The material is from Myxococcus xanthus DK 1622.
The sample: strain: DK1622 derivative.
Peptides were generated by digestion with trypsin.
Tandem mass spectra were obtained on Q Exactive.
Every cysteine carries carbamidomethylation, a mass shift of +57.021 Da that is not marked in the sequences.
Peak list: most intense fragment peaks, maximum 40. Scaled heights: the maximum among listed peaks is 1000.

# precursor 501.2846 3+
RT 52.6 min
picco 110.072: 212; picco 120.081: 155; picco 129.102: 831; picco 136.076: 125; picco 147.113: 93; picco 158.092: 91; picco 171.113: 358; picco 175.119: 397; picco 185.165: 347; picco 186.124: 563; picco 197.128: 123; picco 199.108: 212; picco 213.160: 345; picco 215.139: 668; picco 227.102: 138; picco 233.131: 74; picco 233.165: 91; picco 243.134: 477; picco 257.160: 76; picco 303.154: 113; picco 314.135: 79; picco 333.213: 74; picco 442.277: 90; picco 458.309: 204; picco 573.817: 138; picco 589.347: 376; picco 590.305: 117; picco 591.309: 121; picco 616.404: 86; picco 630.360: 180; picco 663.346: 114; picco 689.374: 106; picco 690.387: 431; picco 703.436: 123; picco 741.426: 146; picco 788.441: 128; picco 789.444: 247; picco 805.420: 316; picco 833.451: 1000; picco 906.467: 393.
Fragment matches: 833.451: y7, 215.139: a2, 243.134: b2, 175.119: y1, 458.309: y4, 630.360: y12^2, 573.817: y11^2, 136.076: imm(Y), 158.092: y1-NH3, 257.160: internal AGK
Best hit: LELGAGKPYDVAIR
Reliability: high, 90%
Mods: none
Elemental formula: C68H112N18O20
Precursor mass error: +1.3 ppm
Intensity explained: 34%
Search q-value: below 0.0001
Protein: Membrane protein (MXAN_6520, Q1CY80)
Protein positions: 349-362
Protein's organism: Myxococcus xanthus
Precursor neutral mass: 1500.832 Da
Stretches of unproven order: L1-E2, G4-K7, P8-D10, V11-I13